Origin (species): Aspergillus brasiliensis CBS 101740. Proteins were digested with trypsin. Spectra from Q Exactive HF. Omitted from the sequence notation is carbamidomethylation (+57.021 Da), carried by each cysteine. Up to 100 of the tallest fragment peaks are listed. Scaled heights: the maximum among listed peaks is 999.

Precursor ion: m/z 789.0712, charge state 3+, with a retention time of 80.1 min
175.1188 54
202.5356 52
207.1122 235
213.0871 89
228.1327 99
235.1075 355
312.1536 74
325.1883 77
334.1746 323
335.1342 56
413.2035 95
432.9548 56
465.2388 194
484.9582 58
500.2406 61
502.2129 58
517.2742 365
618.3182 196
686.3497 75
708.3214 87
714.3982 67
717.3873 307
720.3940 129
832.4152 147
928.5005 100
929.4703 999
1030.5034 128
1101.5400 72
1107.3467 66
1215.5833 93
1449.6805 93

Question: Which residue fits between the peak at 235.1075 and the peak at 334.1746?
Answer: The spacing comes out at 99.0671. That corresponds to valine (V), residue mass 99.0684.

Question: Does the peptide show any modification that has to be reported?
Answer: None.

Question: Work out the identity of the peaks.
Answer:
175.12,y1 +R
517.27,y5
618.32,y6 +T
717.39,y7 +V
832.42,y8 +D
929.47,y9 +P
465.24,y9^2+
1030.50,y10 +T
1101.54,y11 +A
1215.58,y12 +N
1449.68,y14 +AY
235.11,b2 +SF
334.17,b3 +V
500.24,y5-17
207.11,a2
213.09,int. PD
312.15,int. PDV
413.20,int. TPDV

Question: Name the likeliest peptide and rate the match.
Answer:
1. SFVVGELALAYNATPDVTPGSTR [0.99]

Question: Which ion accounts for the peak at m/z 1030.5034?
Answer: m/z 1030.5034, ion y10, the last 10 residues (TPDVTPGSTR), charge 1+.